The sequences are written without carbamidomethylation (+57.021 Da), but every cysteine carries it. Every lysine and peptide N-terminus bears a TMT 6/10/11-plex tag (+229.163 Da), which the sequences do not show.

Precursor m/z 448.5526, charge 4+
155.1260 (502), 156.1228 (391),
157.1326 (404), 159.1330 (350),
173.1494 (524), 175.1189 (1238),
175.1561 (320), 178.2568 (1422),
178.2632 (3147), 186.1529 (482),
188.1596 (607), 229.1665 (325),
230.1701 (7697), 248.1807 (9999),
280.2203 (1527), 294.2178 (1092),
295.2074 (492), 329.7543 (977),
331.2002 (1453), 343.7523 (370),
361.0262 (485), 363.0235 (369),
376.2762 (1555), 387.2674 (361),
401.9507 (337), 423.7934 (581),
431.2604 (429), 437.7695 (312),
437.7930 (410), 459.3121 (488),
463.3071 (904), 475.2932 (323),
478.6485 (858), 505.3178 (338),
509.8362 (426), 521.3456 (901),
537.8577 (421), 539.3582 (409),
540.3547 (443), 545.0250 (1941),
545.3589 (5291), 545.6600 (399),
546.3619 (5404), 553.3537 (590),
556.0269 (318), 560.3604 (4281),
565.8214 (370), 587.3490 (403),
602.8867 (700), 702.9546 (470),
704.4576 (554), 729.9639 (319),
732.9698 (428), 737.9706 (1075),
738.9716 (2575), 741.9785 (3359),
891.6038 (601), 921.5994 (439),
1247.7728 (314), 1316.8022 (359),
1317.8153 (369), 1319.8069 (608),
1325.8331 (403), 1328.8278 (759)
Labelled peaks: cleaved tag at 230.1701, y3 at 560.3604, y1 at 376.2762, b1(2+) at 294.2178, y2 at 463.3071, y7(2+) at 602.8867, y6(2+) at 553.3537, y4(2+) at 459.3121, y5(2+) at 509.8362, b4(2+) at 437.7930, b2(2+) at 343.7523, b3(2+) at 387.2674
Best hit: KVSTKPSK
ID confidence: probable
Monoisotopic mass: 1790.1801 Da
Precursor mass error: +0.7 ppm
Bonds covered: 7 of 7
Protein: Trifunctional enzyme subunit alpha, mitochondrial (Hadha, G3GXQ3)
Protein positions: 255-262
Precursor neutral mass: 1790.181 Da

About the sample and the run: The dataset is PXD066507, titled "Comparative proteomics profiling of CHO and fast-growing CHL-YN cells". The biological material was derived from Cricetulus griseus. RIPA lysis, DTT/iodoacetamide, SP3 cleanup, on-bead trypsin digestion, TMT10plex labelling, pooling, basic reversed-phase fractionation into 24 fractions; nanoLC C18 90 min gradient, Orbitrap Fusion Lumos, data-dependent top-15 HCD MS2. Experimental condition: tmt channels: CHO-K1-IgG cells, CHL-YN-IgG cells, lung tissue (triplicates); fraction: 23. Digestion of the proteins employed trypsin. Data were collected with HCD fragmentation on Orbitrap Fusion Lumos.